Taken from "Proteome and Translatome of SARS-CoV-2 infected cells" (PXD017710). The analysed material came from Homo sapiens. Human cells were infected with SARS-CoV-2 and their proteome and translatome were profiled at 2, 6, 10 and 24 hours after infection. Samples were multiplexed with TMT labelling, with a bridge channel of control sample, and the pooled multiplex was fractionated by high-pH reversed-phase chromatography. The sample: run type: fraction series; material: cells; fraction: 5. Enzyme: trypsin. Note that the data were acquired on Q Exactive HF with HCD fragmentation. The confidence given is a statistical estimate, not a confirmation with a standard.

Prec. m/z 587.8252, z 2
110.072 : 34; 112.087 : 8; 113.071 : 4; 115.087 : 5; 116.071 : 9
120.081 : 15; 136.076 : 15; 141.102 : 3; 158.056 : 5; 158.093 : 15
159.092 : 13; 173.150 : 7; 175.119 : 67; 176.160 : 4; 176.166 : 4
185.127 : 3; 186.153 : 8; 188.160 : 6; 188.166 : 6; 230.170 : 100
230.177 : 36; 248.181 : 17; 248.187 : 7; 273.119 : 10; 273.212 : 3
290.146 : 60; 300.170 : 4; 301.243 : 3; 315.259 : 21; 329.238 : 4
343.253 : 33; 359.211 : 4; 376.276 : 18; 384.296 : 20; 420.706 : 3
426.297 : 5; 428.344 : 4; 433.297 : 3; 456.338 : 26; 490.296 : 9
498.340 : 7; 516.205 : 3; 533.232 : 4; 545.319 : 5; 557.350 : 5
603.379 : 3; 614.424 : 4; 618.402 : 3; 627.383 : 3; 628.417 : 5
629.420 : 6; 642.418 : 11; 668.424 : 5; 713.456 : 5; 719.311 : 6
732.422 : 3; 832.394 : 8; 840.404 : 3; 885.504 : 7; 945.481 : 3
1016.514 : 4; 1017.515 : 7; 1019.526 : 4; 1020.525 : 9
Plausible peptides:
1) (+229.16)-LLWAGDDR, very strong, 99%
Chemical formula: C50[13C]4H84N13[15N]O15
Share of listed intensity explained: 54%
Bond coverage: 6 of 7
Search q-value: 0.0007
From protein: WD repeat-containing protein 13 (WDR13, Q9H1Z4)
Neutral mass: 1173.636 Da
Order not fixed by the main ion series: G5-D6
Fragment annotation: intact tag at 230.170 | y1 at 175.119 | y2 at 290.146 | b1 at 343.253 | b2 at 456.338 | a1 at 315.259 | y1-NH3 at 158.093 | Imm-W at 159.092 | b3 at 642.418 | y2-NH3 at 273.119 | Imm-R-NH3 at 112.087 | y7 at 832.394 | b6 at 885.504 | y6 at 719.311 | b4 at 713.456 | a3 at 614.424 | a2 at 428.344 | y5 at 533.232 | y5-NH3 at 516.205